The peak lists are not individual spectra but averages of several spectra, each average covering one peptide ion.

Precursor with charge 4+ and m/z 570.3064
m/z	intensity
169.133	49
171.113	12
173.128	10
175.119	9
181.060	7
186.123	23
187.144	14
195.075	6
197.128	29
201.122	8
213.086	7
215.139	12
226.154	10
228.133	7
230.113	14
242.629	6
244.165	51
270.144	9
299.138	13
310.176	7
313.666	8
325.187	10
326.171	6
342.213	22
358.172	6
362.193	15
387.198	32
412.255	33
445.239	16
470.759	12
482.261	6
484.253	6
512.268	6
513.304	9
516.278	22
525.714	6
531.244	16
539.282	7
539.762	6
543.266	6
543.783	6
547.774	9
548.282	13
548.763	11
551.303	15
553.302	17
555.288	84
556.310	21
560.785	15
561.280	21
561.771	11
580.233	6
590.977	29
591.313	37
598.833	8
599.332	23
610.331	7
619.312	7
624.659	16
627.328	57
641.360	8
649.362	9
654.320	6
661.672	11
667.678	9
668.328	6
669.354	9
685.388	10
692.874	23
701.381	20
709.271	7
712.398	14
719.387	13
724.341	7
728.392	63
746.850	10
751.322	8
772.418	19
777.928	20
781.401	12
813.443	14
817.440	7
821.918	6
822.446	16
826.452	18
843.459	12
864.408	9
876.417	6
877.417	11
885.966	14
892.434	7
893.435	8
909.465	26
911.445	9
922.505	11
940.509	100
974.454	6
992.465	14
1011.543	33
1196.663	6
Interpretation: RTEPAAPVASTK(+58.01)APAATSTPAPK [0.99]
Modified residues: carboxymethylation on K12 | Chemical formula: C98H164N28O34 | Intensity explained: 32% | From protein: Cell division protein DamX (damX, P11557) | Position in protein: 285-307 | Order taken from the database: R1-E3, A9-T11, T17-S18, P20-A21, P22-K23
Explained peaks: y2 at 244.17 | y4 at 412.26 | y5 at 513.30 | y7 at 701.38 | y8 at 772.42 | y9 at 843.46 | y10 at 940.51 | y10(2+) at 470.76 | y11 at 1011.54 | y12(2+) at 599.33 | b3 at 387.20 | b4 at 484.25 | b4(2+) at 242.63 | b5 at 555.29 | b6(2+) at 313.67 | b7(2+) at 362.19 | b8 at 822.45 | y2-H2O at 226.15 | y10-H2O at 922.51 | internal TPA at 270.14

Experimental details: Sampled organism(s): Escherichia coli. Fragmentation type: HCD.